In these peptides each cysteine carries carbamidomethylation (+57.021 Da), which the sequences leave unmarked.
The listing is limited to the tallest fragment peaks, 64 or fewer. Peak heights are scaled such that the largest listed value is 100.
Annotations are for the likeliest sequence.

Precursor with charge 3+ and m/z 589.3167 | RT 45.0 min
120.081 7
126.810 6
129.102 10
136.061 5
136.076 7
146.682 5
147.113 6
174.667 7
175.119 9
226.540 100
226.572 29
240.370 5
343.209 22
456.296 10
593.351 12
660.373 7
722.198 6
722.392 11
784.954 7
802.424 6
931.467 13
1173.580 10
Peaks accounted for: y1 +R = 175.119, y3 +PA = 343.209, y4 +L = 456.296, y5 +H = 593.351, y6 +E = 722.392, b8 = 931.467, b10 +LE = 1173.580, imm F = 120.081
What it could be:
1. NFRVPESTLEHLPAR (90%)
Formula: C78H124N24O23 | Precursor error: +0.7 ppm | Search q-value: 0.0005 | Measured neutral mass: 1764.928 Da

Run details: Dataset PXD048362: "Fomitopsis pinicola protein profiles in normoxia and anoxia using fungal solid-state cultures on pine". Sample source (organism): Fomitopsis pinicola. The protein sample was treated with trypsin for digestion. MS instrument: Orbitrap Exploris 480.